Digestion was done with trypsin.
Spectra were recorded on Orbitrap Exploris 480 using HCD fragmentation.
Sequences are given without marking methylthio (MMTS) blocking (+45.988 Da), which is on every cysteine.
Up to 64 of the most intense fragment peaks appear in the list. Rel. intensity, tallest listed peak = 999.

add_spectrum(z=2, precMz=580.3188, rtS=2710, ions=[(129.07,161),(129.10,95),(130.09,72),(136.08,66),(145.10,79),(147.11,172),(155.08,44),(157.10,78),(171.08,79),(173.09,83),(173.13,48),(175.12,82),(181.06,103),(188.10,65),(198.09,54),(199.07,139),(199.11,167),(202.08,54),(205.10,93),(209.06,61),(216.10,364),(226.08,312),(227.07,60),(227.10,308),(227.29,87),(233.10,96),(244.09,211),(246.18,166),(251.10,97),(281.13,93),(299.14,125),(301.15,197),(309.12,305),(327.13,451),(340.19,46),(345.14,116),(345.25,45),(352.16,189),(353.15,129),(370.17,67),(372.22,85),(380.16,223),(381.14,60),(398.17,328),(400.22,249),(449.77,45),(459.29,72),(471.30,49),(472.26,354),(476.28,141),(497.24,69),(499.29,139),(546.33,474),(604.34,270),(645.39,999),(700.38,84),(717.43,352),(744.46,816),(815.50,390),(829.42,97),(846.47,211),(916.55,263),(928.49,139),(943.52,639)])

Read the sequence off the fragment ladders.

The 2+ precursor ion, m/z 580.3188, has neutral mass 1158.623 Da.

The y-ion series, read from the C-terminus, with a start of 19.018 (water plus a proton):
y1 147.11: +128.09 = K
y2 246.18: +99.07 = V
y3 345.25: +99.07 = V
y4 459.29: +114.04 = N
y5 546.33: +87.04 = S
y6 645.39: +99.06 = V
y7 744.46: +99.07 = V
y8 815.50: +71.04 = A
y9 916.55: +101.05 = T
MH+ minus the last y ion: 243.08 = a gap that may be D + Q, or E + N (this step gives no order)

b-ion ladder, read starting at the N-terminus, from a single proton (1.007):
b2 244.09: +243.08 = a gap that may be D + Q, or E + N, or G + W (this step gives no order)
b3 345.14: +101.05 = T

That gives <243.08>TAVVSNVVK; these steps do not settle the rest.

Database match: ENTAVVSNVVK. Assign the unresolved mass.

EN weighs 243.086, for the gap of 243.08.
The whole peptide comes to 1158.624 Da, against 1158.623 measured.

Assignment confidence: 0.99
Annotated peaks:
645.39: y6
744.46: y7
546.33: y5
327.13: b3-H2O
815.50: y8
216.10: a2
398.17: b4-H2O
226.08: b2-H2O
916.55: y9
400.22: int. VVSN
244.09: b2
301.15: int. VSN
147.11: y1
246.18: y2
345.14: b3
129.10: y1-H2O
173.09: int. TA
145.10: int. TA-CO
130.09: y1-NH3
459.29: y4
497.24: b5-H2O
227.07: b2-NH3
202.08: int. SN
449.77: y9-H2O++
345.25: y3
155.08: int. TA-H2O